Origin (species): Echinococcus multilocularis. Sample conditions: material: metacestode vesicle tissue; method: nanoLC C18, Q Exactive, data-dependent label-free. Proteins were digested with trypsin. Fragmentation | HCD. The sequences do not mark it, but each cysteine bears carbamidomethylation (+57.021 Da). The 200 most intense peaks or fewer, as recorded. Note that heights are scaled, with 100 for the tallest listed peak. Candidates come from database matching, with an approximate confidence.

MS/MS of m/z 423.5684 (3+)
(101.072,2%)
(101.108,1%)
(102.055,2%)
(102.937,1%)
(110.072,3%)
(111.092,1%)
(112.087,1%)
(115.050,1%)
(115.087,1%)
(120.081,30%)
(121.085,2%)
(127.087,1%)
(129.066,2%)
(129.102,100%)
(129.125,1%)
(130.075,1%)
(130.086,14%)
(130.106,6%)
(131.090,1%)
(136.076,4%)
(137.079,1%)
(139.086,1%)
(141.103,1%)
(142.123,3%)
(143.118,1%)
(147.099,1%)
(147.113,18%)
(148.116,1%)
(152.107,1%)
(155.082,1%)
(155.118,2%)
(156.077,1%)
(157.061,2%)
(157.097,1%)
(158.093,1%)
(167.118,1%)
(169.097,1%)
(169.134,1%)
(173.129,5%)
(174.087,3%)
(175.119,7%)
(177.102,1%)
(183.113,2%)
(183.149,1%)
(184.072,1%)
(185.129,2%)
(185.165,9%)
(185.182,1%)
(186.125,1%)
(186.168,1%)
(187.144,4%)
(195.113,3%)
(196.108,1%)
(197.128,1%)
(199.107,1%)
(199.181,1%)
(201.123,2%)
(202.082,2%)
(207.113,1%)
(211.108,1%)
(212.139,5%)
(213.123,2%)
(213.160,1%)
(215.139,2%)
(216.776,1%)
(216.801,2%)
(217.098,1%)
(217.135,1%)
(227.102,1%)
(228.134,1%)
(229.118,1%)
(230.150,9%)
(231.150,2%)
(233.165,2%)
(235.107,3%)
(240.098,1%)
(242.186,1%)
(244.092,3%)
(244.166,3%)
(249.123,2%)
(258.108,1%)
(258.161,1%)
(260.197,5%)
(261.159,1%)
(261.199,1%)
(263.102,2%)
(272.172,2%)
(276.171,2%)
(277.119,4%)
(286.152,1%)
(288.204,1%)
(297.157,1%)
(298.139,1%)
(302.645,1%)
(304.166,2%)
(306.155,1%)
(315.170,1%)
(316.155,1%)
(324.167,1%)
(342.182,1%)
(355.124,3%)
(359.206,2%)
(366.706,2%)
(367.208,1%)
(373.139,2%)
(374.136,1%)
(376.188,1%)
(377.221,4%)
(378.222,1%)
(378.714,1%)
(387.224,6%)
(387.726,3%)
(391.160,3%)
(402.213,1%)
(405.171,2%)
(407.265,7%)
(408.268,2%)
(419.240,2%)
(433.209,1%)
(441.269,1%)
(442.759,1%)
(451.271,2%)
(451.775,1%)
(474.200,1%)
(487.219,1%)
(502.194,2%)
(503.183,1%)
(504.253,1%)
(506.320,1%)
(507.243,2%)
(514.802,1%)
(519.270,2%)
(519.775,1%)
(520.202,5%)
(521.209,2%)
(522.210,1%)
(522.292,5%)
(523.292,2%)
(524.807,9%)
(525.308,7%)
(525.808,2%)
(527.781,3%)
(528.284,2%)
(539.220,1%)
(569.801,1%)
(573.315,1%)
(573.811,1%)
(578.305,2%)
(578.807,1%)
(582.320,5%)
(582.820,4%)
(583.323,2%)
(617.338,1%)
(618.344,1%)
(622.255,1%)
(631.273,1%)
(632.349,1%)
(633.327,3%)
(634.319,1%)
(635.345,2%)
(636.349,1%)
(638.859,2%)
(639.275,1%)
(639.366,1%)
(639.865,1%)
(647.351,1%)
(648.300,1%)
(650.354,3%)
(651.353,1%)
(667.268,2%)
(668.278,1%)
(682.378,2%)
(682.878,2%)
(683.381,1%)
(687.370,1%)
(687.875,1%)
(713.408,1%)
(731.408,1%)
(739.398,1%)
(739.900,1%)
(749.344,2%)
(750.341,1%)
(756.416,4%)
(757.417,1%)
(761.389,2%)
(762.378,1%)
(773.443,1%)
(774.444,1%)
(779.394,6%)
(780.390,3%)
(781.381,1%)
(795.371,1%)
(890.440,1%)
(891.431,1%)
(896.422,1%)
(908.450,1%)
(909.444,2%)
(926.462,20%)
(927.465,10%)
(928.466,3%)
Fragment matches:
- y1 +K, 147.113
- y2 +L, 260.197
- y3 +F, 407.265
- y4 +D, 522.292
- y5 +Q, 650.354
- y6 +E, 779.394
- y7 +F, 926.462
- y8++ +K, 527.781
- y9++ +T, 578.305
- b2 +IT, 215.139
- y1-H2O, 129.102
- y1-NH3, 130.086
- y2-H2O, 242.186
- y5-NH3, 633.327
- y6-H2O, 761.389
- y7-H2O, 908.450
- y7-NH3, 909.444
- y8-NH3++, 519.270
- b2-H2O, 197.128
- a2, 187.144
- int EQD-H2O, 355.124
- int TKF-H2O, 359.206
- int EQD, 373.139
- int DFL, 376.188
- int TKF, 377.221
- int QDF, 391.160
- int FEQD, 520.202
- imm Q, 101.072
- imm K, 101.108
- imm E, 102.055
- imm F, 120.081
- imm F isotope, 121.085
- y1-NH3 isotope, 131.090
- y1 isotope, 148.116
- y2 isotope, 261.199
- int TKF isotope, 378.222
- y3 isotope, 408.268
- y8-NH3++ isotope, 519.775
- int FEQD isotope, 521.209
- int FEQD 2nd isotope, 522.210
- y4 isotope, 523.292
- y8++ isotope, 528.284
- y9++ isotope, 578.807
- y5 isotope, 651.353
- y6 isotope, 780.390
- y7 isotope, 927.465
- y7 2nd isotope, 928.466
Match: ITKFEQDFLK (99%)
PTMs: none
Calculated monoisotopic mass: 1267.6812 Da
Share of listed intensity explained: 52%
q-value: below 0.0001
Order not shown by the fragments: none